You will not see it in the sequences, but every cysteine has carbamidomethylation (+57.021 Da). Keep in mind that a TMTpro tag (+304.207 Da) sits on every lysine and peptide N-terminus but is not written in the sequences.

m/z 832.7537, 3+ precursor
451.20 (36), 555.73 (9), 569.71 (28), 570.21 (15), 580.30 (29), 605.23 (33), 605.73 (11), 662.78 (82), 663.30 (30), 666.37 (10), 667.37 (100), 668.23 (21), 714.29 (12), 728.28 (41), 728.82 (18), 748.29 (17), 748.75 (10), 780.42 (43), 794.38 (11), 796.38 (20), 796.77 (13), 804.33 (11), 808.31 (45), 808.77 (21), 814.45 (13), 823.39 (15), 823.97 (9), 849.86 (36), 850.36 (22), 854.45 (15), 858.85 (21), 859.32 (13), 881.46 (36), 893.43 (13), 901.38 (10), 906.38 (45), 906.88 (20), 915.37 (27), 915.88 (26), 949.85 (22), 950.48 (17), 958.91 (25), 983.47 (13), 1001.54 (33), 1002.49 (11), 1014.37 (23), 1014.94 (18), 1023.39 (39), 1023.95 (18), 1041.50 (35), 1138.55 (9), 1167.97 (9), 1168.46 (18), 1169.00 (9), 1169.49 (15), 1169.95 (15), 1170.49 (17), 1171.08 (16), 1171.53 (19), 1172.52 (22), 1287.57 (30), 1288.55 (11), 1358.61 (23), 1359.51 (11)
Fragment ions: 451.20 [y(1)]; 569.71 [b(7) 2+]; 580.30 [y(2)]; 605.23 [b(8) 2+]; 662.78 [b(9) 2+]; 667.37 [y(3)]; 668.23 [y(3) 13C]; 728.28 [b(10) 2+]; 748.29 [y(10) 2+]; 780.42 [y(4)]; 808.31 [b(11) 2+]; 849.86 [b(12)-H2O 2+]; 854.45 [b(5)]; 858.85 [b(12) 2+]; 881.46 [y(5)]; 906.38 [b(13)-H2O 2+]; 915.37 [b(13) 2+]; 949.85 [b(14)-H2O 2+]; 958.91 [b(14) 2+]; 983.47 [b(6)-H2O]; 1001.54 [b(6)]; 1002.49 [b(6) 13C]; 1014.37 [b(15)-H2O 2+]; 1023.39 [b(15) 2+]; 1041.50 [y(6)]; 1138.55 [b(7)]; 1172.52 [y(7)]; 1287.57 [y(8)]; 1288.55 [y(8) 13C]; 1358.61 [y(9)]; 1359.51 [y(9) 13C]
Sequence: AETFTFHADMCTLSEK - 0.99
Modified residues: only the fixed ones | Share of listed intensity explained: 66% | Backbone bonds with an ion: 11 of 15 | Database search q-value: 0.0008 | Precursor neutral mass: 2495.239 Da | Peptide ends: one end was not made by the enzyme

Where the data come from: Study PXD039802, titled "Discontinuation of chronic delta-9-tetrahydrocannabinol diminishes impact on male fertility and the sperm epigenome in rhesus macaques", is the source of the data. Sample organism: Macaca mulatta. The sample: run type: fraction series; material: seminal fluid; mixed conditions: pre-THC, moderate THC, heavy THC and post-discontinuation samples plus pooled reference. Proteins were cut into peptides with trypsin. The mass spectrometer was Orbitrap Fusion. Fragment m/z values are accurate only to about 0.5.